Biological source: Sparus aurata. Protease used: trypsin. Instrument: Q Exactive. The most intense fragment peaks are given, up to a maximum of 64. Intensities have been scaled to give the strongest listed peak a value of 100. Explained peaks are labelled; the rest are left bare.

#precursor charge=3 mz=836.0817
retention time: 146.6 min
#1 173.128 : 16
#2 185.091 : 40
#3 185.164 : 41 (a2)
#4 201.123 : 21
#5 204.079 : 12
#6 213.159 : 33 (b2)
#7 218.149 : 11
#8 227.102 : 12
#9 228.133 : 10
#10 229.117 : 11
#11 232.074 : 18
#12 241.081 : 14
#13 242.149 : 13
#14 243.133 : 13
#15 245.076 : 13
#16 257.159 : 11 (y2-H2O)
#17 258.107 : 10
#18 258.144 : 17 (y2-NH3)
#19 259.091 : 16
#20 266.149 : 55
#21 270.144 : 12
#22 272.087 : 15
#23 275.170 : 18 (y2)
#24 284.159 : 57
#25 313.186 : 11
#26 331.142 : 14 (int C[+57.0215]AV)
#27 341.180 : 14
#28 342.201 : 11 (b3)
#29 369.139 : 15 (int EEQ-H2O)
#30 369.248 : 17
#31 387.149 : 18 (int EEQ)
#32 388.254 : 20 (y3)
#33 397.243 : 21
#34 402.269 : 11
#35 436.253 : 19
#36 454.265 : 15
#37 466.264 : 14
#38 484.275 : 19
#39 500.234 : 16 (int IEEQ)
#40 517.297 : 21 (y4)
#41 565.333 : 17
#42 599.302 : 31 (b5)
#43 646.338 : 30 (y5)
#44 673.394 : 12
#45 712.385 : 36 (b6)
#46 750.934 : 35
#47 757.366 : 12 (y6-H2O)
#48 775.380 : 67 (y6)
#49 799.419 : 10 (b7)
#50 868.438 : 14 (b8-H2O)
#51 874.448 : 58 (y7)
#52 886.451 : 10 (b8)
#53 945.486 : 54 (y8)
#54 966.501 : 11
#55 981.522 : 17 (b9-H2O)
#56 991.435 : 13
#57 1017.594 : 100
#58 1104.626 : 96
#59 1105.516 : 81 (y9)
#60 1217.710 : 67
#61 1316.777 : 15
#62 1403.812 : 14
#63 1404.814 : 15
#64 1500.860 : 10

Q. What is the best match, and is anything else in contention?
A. VIEEQISSLSDSIC[+57.0215]AVEEELQK
Confidence in the match: 99%

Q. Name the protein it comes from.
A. Tripartite motif containing 35-12 (A0A671WMY2), residues 245 to 266; the same sequence is also encoded elsewhere (other genes: 3).

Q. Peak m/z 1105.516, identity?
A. At m/z 1105.516: y9, corresponding to the last 9 residues (CAVEEELQK), charge 1+.

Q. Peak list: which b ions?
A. b2, b3, b5, b6, b7 and b8.